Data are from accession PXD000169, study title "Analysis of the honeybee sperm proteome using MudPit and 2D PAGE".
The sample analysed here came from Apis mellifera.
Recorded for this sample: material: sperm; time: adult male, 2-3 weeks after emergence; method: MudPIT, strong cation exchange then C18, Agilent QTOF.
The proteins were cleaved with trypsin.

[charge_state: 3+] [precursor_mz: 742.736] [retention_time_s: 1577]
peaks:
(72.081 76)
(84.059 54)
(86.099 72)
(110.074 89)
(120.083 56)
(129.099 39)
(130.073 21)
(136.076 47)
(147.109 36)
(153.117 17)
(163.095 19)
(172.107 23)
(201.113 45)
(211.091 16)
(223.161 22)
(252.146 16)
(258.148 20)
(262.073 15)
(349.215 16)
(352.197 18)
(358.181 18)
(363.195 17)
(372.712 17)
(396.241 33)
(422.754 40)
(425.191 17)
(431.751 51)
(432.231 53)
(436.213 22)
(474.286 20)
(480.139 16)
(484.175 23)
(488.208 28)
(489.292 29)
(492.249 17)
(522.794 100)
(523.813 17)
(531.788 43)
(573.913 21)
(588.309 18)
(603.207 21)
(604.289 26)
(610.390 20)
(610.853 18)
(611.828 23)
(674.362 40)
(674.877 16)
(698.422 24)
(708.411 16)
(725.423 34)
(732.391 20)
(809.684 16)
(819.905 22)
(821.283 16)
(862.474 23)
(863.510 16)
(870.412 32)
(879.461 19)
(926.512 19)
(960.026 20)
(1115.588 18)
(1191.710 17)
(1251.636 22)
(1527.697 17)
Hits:
- TRLPGISHLSWVFSGVNVEK	fairly confident
PTMs: none; Monoisotopic mass: 2225.1957 Da; Explained intensity: 50%; Cleavages seen: 10 of 19; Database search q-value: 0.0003; Protein: Succinate dehydrogenase [ubiquinone] flavoprotein subunit, mitochondrial (408734, A0A7M7M0E1); Precursor neutral mass: 2225.186 Da
Peaks accounted for: 72.081 immonium V; 86.099 immonium L/I; 110.074 immonium H; 120.083 immonium F; 129.099 y1-H2O; 130.073 y2-NH3^2+; 147.109 y1; 258.148 b2; 358.181 y7-NH3^2+; 422.754 b8-H2O^2+; 431.751 b8^2+; 492.249 int. PGISH; 522.794 b10-H2O^2+; 531.788 b10^2+; 588.309 y5; 674.362 b12^2+; 708.411 b7-NH3; 725.423 b7; 732.391 y7; 819.905 b15^2+; 862.474 b8; 879.461 y8; 926.512 b17^2+; 1251.636 y11